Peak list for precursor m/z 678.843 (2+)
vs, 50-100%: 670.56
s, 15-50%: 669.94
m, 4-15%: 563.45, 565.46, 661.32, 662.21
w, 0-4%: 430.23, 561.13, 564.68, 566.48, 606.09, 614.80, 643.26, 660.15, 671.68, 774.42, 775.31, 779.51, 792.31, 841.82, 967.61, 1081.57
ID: QFNGMVDVYRK (prob. 99%)
Mods: none
Chemical formula: C60H93N17O17S
Matched intensity: 24%
Bonds covered: 1 of 10
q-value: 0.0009
Neutral mass: 1355.671 Da
Order taken from the database: Q1-D7, V8-K11
Assigned peaks: 669.94 parent-H2O++, 565.46 y4, 430.23 b4-NH3, 566.48 y4 isotope, 774.42 b7-H2O

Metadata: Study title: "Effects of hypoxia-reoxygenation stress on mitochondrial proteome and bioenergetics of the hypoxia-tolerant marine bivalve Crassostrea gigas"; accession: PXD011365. The material is from Magallana gigas. Sample conditions: material: gill mitochondria. Digestion: trypsin. Precursors were fragmented using CID. Expect fragment mass errors of up to 0.5 m/z.